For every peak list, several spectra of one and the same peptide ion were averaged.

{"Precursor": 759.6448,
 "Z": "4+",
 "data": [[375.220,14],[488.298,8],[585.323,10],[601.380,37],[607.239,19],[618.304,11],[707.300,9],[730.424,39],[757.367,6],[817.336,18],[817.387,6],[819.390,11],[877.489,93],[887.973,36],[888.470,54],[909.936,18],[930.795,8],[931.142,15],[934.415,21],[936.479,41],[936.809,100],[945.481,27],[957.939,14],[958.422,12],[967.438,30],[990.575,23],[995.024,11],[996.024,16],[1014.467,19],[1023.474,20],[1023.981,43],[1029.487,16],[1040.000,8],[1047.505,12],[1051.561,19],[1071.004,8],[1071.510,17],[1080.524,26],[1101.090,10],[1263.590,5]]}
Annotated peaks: y3 +DLK at 375.22; y4 +L at 488.30; y5 +L at 601.38; y6 +E at 730.42; y7 +F at 877.49; y8 +I at 990.58; y15^2+ at 887.97; y16^2+ +D at 945.48; y17^2+ +V at 995.02; y18^2+ +L at 1051.56; y19^2+ +V at 1101.09; y24^3+ at 936.48; b8 at 934.42; b9 +L at 1047.51; b18^2+ at 1023.47; b7-18 at 817.34; b9-18 at 1029.49; b17-18^2+ at 957.94; b17-17^2+ at 958.42; b18-18^2+ at 1014.47; b19-18^2+ at 1071.00; b19-17^2+ at 1071.51; int. PDHQE at 607.24; y15^2+ isotope at 888.47; y24^3+ isotope at 936.81; b18^2+ isotope at 1023.98
Proposed peptide: EVPDHQEVLVDPSRDESLIFELLDLK (probable, 90%)
Modified residues: none | Calculated monoisotopic mass: 3034.5499 Da | Matched intensity: 80%

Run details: The sample was sourced from Zea mays. Fragmentation | CID.